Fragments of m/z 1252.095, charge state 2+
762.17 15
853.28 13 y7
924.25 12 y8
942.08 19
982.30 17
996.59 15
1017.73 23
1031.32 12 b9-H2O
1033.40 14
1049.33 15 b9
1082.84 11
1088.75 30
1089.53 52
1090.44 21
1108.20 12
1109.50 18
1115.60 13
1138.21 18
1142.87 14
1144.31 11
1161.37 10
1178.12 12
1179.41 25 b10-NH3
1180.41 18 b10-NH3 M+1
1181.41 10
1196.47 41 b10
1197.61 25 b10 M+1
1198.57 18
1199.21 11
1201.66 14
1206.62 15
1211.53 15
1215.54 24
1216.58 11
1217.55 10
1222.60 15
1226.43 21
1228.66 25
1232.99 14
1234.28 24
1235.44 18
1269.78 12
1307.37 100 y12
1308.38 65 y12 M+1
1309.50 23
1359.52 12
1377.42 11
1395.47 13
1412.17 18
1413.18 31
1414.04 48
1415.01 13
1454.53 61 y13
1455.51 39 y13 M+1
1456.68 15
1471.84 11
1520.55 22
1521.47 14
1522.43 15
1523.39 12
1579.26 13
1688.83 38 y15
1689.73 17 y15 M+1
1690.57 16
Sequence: NLTEDEISFFPQSAANYMNLAK [probable]
PTMs: none; Molecular formula: C111H167N27O37S; Monoisotopic mass: 2502.1737 Da; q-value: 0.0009; Measured neutral mass: 2502.175 Da; Order not shown by the fragments: N1-I7, S8-F9, P11-A14, N16-K22

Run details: The proteins underwent trypsin digestion. Note that fragmentation was by CID. Fragment masses are of low resolution, good to about 0.5 m/z.